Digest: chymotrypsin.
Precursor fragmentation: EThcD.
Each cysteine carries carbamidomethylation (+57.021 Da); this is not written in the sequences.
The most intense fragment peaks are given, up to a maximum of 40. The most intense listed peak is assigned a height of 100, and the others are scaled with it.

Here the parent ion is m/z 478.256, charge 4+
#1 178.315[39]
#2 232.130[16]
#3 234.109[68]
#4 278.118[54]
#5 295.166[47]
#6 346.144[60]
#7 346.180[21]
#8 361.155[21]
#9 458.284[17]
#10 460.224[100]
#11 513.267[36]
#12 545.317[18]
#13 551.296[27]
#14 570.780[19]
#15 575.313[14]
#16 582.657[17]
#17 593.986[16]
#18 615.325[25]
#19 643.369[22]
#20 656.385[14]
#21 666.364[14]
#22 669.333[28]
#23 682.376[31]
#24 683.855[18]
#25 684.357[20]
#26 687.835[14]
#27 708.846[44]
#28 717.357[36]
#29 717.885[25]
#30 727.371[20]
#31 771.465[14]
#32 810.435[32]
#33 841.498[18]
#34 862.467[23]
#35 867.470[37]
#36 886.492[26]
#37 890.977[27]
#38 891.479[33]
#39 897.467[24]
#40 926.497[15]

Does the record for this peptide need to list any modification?
None to report.

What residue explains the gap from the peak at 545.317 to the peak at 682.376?
That is a gap of 137.059, so it matches histidine (H) (residue mass 137.059).

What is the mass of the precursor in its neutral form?
The expression (m/z − 1.00728) × 4 evaluates to 1908.995 Da.

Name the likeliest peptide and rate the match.
GGGRISHQSQDKKIHVY
Confidence in the match: confident, 99%

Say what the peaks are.
- 458.284: c5+
- 513.267: c10++
- 545.317: c6+
- 551.296: z9++
- 570.780: c11++
- 582.657: c16+++
- 593.986: z15+++
- 615.325: z10++
- 643.369: z5+
- 682.376: c7+
- 683.855: z11++
- 684.357: z11++ M+1
- 727.371: z12++
- 771.465: z6+
- 810.435: c8+
- 886.492: z7+
- 897.467: c9+

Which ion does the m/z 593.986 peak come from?
The ion z15+++ gives the peak at m/z 593.986; it corresponds to the last 15 residues (GRISHQSQDKKIHVY), charge 3+.

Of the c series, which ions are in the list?
c5, c6, c7, c8, c9, c10, c11 and c16.